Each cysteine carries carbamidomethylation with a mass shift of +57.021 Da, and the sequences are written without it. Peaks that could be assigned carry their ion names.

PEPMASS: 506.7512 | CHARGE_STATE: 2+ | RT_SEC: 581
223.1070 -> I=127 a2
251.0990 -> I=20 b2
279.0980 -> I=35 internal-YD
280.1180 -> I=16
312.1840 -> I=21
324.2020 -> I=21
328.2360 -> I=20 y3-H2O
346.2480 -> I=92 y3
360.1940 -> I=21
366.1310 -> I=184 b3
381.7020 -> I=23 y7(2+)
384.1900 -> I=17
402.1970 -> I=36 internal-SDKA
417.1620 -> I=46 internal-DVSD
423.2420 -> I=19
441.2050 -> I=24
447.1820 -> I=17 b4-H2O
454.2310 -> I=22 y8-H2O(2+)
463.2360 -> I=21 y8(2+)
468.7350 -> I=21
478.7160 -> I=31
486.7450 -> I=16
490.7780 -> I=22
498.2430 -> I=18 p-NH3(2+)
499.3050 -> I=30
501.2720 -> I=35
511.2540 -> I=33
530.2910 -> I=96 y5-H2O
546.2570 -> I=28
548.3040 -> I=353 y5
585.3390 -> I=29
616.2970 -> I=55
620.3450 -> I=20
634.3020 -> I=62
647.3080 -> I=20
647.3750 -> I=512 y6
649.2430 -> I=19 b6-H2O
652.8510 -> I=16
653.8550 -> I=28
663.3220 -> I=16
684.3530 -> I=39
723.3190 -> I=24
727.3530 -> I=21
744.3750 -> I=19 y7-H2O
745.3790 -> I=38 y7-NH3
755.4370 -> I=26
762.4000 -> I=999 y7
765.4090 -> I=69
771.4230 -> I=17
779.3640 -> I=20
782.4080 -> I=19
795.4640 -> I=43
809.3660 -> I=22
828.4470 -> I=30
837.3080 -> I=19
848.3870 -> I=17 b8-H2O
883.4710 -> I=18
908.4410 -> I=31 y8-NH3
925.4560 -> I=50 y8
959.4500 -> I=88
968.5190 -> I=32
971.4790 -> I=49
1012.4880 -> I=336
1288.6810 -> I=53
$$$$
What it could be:
* SYDVSDKAK (confidence 0.99)
Mods: none
Chemical formula: C43H69N11O17
Mass error: +0.5 ppm
Matched intensity: 65%
Cleavages seen: 5 of 8
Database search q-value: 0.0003
Protein's organism: Flavobacterium johnsoniae

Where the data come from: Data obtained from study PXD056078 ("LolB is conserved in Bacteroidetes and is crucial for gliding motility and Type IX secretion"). Material from Flavobacterium johnsoniae was analysed. The digest was prepared with trypsin. Acquired on timsTOF Pro.